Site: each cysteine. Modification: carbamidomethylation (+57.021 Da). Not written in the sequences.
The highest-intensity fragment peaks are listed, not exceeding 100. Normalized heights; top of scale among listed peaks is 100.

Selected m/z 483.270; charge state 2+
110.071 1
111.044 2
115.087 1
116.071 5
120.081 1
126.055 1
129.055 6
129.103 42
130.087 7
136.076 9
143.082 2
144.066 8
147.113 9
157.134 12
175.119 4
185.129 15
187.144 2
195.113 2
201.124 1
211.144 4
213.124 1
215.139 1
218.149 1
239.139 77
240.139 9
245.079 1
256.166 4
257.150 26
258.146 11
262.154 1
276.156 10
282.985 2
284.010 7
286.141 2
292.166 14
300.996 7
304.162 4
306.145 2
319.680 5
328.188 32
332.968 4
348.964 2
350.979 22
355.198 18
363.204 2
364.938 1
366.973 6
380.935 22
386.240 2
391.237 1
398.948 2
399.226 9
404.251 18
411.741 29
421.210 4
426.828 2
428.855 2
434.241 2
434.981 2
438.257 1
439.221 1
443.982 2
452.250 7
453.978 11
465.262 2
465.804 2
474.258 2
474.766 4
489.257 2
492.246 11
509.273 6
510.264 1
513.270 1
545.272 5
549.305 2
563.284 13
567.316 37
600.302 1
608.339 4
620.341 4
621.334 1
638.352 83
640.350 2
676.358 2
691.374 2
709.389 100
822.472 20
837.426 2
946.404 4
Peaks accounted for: AA-CO internal 115.087, a1 116.071, y1-H2O 129.103, y1-NH3 130.087, Imm-Y 136.076, AA internal 143.082, b1 144.066, y1 147.113, LA-CO internal 157.134, LA internal 185.129, b2-H2O 239.139, LAA internal 256.166, b2 257.150, y2-H2O 258.146, y2 276.156, YK internal 292.166, AAY internal 306.145, y5++ 319.680, b3 328.188, y6++ 355.198, AYK internal 363.204, y3-H2O 386.240, b4 399.226, y3 404.251, y7++ 411.741, YKE internal 421.210, AAYK internal 434.241, AYKE internal 492.246, y4-H2O 549.305, y4 567.316, y5-H2O 620.341, y5 638.352, y6-H2O 691.374, y6 709.389, y7 822.472
Shortlist: {"[Acetyl]-TLAAYKEK": "99%"}
Modifications: acetylation on the N-terminus | Formula: C44H72N10O14 | Calculated monoisotopic mass: 964.5229 Da | Explained intensity: 76% | From protein: Stathmin-4 (STMN4, Q9H169) | Organism: Homo sapiens | Precursor neutral mass: 964.525 Da

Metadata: Organism of origin: Homo sapiens. The proteins had been digested by trypsin. Fragmentation was done with HCD.